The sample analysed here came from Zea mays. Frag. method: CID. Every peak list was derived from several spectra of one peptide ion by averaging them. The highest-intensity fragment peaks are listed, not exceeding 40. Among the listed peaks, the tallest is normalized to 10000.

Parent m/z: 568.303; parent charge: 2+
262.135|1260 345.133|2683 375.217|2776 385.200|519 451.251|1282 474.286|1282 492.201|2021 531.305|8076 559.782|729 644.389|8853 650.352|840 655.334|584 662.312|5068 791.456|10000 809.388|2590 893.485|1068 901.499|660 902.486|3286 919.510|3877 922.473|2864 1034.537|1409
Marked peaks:
y2: 262.135
b3: 345.133
y3: 375.217
int GVLD: 385.200
y8-H2O^2+: 451.251
y4: 474.286
b4: 492.201
y5: 531.305
parent-NH3^2+: 559.782
y6: 644.389
b6: 662.312
y7: 791.456
y8-H2O: 901.499
y8-NH3: 902.486
y8: 919.510
y9: 1034.537
Leading candidate: TDQFLGVLDK (99%)
PTMs: none
Intensity explained: 87%
Order not fixed by the main ion series: D9-K10